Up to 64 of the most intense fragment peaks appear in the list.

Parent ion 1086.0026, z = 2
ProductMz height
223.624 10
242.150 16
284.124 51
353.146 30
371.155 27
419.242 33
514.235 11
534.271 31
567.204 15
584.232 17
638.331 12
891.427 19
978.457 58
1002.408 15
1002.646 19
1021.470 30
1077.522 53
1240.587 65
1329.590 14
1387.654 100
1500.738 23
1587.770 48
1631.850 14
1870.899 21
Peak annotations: y3 (419.242), y4 (534.271), y7 (891.427), y8 (978.457), y9 (1077.522), y10 (1240.587), y11 (1387.654), y12 (1500.738), y13 (1587.770), y16 (1870.899), b6 (584.232), b6-NH3 (567.204), int(PGE) (284.124), int(PGES) (371.155)
Peptide: QGDPGESIFYVSLEDDLMR
Match confidence: confident
PTMs: none | Precursor error: +0.8 ppm | Explained intensity: 76% | Cleavages seen: 10 of 18 | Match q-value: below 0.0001 | Taxon: Chlorobaculum tepidum | Neutral mass: 2169.991 Da | Order not fixed by the main ion series: Q1-D3, P4-E6, L13-D15, L17-R19

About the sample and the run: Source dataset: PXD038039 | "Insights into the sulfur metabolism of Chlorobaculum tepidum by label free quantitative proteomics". The biological material was derived from Chlorobaculum tepidum TLS. Sample conditions: material: whole cell lysate; time: 20 hours post incubation. The protease here was trypsin. Fragmentation mode: HCD.